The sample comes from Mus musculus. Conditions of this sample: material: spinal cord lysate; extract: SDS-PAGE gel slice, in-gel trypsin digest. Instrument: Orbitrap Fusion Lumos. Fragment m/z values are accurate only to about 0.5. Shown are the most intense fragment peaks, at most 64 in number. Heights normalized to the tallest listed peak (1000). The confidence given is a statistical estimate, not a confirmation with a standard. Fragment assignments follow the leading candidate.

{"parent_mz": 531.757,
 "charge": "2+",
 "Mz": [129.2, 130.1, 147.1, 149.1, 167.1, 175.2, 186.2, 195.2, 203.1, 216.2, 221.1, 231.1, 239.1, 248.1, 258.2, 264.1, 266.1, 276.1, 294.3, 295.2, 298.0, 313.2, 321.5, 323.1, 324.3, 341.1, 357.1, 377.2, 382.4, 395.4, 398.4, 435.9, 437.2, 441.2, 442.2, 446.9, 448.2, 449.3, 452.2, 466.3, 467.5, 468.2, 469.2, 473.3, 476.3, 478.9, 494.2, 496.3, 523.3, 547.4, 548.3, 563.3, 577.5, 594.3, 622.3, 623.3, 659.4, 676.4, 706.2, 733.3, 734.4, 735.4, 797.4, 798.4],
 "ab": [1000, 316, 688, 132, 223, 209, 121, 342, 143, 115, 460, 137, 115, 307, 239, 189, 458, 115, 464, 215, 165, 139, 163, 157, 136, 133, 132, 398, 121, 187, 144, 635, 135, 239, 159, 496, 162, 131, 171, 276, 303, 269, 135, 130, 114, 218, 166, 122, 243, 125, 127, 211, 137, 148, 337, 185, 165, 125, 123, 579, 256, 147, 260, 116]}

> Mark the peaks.
y1 147.1; y2 294.3; y3 441.2; y7 797.4; y9(2+) 496.3; b3 266.1; b4 323.1; b5 452.2; b7 622.3; y2-18 276.1; b3-18 248.1; b2 or y1-18 129.2; y7 isotope 798.4

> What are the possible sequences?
{"AGHGEAVM(ox)FK": "confident, 99%"}

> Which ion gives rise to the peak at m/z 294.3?
What appears at m/z 294.3 is y2, namely the last 2 residues (FK), charge 1+.

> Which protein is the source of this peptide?
Protein-arginine deiminase type-2 (Padi2, Q08642), residues 515 to 524.

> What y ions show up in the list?
y1, y2, y3, y7 and y9.